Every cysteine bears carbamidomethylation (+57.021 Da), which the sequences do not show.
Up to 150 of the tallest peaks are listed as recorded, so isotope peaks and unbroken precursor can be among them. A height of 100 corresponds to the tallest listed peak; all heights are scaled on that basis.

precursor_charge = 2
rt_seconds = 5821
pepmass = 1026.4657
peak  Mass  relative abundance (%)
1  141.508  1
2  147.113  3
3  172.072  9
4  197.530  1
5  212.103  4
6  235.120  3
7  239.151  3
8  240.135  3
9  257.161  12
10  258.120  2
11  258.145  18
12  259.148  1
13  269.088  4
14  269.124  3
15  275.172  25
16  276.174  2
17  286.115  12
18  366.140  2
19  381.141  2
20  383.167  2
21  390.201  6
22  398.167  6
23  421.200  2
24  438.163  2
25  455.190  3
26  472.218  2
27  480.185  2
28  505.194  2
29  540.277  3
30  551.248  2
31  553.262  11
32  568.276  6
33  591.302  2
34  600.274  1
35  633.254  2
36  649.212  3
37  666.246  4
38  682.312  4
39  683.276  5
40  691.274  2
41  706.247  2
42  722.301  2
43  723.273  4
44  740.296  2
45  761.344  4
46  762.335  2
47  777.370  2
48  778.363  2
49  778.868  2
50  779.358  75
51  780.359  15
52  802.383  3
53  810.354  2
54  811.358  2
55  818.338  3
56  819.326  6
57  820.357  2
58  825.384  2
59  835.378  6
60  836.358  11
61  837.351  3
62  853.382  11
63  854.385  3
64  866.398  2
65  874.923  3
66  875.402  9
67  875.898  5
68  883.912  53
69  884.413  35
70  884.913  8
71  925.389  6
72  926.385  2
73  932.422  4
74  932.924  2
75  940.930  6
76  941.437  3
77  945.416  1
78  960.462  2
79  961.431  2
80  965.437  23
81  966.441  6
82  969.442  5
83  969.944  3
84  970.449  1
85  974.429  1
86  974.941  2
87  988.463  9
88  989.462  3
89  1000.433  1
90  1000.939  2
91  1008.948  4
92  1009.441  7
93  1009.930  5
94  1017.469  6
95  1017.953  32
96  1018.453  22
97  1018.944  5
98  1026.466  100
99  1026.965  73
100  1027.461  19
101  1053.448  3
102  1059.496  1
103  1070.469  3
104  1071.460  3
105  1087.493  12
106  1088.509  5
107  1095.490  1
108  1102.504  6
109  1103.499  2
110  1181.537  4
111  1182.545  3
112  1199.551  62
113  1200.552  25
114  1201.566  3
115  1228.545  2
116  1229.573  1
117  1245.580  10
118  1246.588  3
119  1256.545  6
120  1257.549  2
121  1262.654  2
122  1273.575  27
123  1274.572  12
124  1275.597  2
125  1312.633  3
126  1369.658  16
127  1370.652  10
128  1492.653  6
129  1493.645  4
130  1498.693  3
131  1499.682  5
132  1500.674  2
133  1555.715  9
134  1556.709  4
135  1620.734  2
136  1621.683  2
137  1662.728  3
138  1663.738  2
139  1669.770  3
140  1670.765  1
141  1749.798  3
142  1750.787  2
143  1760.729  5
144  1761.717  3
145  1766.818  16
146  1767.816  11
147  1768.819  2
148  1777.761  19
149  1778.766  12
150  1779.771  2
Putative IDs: {"NGNPNGEGLPHWPEYDQK": "99%"}
Mods: none | Precursor mass error: +1.7 ppm | Intensity explained: 87% | Residues the ladder does not order: none
Peak assignments:
1026.466,precursor++
779.358,y6
1026.965,precursor++ 13C
1199.551,y9
883.912,y15++
884.413,y15++ 13C
1017.953,precursor-NH3++
1273.575,b12
275.172,y2
1200.552,y9 13C
965.437,y7
1018.453,precursor-NH3++ 13C
1027.461,precursor++ 13C2
1777.761,b16
258.145,y2-NH3
1766.818,y15
1369.658,y11
780.359,y6 13C
286.115,b3
1274.572,b12 13C
1778.766,b16 13C
1087.493,b11
257.161,y2-H2O
836.358,b9-NH3
553.262,y4
1767.816,y15 13C
853.382,b9
1245.580,a12
1370.652,y11 13C
875.402,y15-NH3++
172.072,b2
1555.715,y13
884.913,y15++ 13C2
390.201,y3
966.441,y7 13C
398.167,internal PNGE
1102.504,y8
940.930,y16++
568.276,internal PNGEGL
1256.545,b12-NH3
835.378,y14++
1017.469,precursor-H2O++
683.276,b7
875.898,y15-NH3++ 13C
969.442,y17++
1760.729,b16-NH3
666.246,b7-NH3
269.088,b3-NH3
1556.709,y13 13C
682.312,y5
212.103,internal NP
761.344,y6-H2O
723.273,b8-NH3
932.422,b10-H2O
1181.537,y9-H2O
1246.588,a12 13C
235.120,internal PH
941.437,y16++ 13C
1498.693,y12
1312.633,y10
1662.728,b15
1182.545,y9-H2O 13C
1201.566,y9 13C2
1749.798,y15-NH3
969.944,y17++ 13C
854.385,b9 13C
147.113,y1
1669.770,y14
455.190,internal PNGEG
1070.469,b11-NH3
269.124,internal GNP
633.254,internal PEYDQ
1768.819,y15 13C2
505.194,internal PEYD
778.868,y13++ 13C
1779.771,b16 13C2
740.296,b8
825.384,a9
1257.549,b12-NH3 13C
421.200,internal PHW
810.354,internal PHWPEY
811.358,internal PHWPEY 13C
258.120,a3
1663.738,b15 13C
762.335,y6-NH3
383.167,b4
366.140,b4-NH3
1103.499,y8 13C
778.363,y13++
276.174,y2 13C
1750.787,y15-NH3 13C
480.185,b5-NH3
259.148,y2-NH3 13C
600.274,y9++
970.449,y17++ 13C2
1059.496,a11
1670.765,y14 13C

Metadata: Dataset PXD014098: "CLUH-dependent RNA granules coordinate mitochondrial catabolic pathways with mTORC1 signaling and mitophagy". The sample material stems from Mus musculus. The sample: material: primary hepatocytes; genotype: liver-specific Cluh knockout. For digestion, trypsin was used. Data were collected with HCD fragmentation on Q Exactive.